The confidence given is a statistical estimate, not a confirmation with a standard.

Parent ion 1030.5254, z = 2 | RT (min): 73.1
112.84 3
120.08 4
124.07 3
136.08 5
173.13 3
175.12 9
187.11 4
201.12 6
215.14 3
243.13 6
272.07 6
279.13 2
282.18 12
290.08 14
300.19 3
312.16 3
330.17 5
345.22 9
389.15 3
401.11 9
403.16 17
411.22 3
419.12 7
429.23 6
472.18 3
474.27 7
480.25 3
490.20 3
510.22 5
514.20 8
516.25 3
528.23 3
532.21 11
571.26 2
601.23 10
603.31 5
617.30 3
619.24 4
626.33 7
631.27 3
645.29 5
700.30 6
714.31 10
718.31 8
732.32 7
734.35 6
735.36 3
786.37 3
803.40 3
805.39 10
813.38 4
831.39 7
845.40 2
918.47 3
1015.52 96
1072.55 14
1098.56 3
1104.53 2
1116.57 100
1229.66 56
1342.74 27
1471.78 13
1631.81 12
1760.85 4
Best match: VSIEC[Carbamidomethyl]ELITPIAMEEGLR
Estimated confidence: 99%
Elemental formula: C88H150N22O30S2
Share of listed intensity explained: 82%
Bond coverage: 15 of 17
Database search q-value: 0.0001
Organism: Dehalobacter restrictus
Order not fixed by the main ion series: V1-S2, G16-L17
What each peak is:
173.13  int(SI-28)
175.12  y1
187.11  b2
201.12  int(SI)
215.14  int(IT)
243.13  int(IE)
272.07  int(EC[Carbamidomethyl]-18)
282.18  b3-18
290.08  int(EC[Carbamidomethyl])
300.19  b3
312.16  int(SIE-18)
330.17  int(SIE)
345.22  y3
401.11  int(EC[Carbamidomethyl]E-18)
403.16  int(IEC[Carbamidomethyl])
411.22  b4-18
419.12  int(EC[Carbamidomethyl]E)
429.23  b4
474.27  y4
490.20  int(SIEC[Carbamidomethyl])
516.25  int(C[Carbamidomethyl]ELI)
532.21  int(IEC[Carbamidomethyl]E)
571.26  b5-18
603.31  y5
700.30  b6-18
718.31  b6
734.35  y6
803.40  a7
805.39  y7
813.38  b7-18
831.39  b7
918.47  y8
1015.52  y9
1098.56  y10-18
1116.57  y10
1229.66  y11
1342.74  y12
1471.78  y13
1631.81  y14
1760.85  y15

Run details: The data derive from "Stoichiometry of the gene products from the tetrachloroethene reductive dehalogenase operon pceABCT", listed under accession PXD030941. Source species: Dehalobacter restrictus. Proteins were cut into peptides with trypsin. Setup: Orbitrap Exploris 480, HCD.